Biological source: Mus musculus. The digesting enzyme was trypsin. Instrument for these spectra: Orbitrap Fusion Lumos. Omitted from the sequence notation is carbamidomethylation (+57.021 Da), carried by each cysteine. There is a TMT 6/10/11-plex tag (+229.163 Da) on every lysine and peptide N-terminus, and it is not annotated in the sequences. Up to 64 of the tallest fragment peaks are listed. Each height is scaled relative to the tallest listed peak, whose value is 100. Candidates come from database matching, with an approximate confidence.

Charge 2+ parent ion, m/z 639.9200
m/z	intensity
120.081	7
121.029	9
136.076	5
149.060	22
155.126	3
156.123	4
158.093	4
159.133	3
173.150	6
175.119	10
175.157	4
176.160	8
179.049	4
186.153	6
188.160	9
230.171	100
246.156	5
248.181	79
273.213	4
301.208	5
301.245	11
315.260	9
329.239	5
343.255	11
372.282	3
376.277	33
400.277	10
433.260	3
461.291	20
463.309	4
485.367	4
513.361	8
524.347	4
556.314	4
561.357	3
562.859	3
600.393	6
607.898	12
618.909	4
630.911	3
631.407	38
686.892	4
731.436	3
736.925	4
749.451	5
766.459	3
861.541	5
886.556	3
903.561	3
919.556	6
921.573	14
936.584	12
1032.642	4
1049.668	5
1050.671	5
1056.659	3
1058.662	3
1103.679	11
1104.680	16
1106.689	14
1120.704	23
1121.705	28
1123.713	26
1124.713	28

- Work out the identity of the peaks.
  230.17 -> cleaved tag; 631.41 -> p-NH3++; 376.28 -> y1; 936.58 -> y6; 343.26 -> b1; 400.28 -> b2; 315.26 -> a1; 513.36 -> b3; 120.08 -> Imm-F; 919.56 -> y6-NH3; 600.39 -> b4; 749.45 -> y4-NH3; 485.37 -> a3; 630.91 -> p-H2O++; 903.56 -> b6; 372.28 -> a2

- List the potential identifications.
  LGLSFRK - 0.90

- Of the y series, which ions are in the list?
  y1 and y6.

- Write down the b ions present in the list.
  b1, b2, b3, b4 and b6.

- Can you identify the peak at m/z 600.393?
  m/z 600.393 corresponds to b4, i.e. the first 4 residues (LGLS), charge 1+.

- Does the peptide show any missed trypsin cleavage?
  After R6; 1 in total.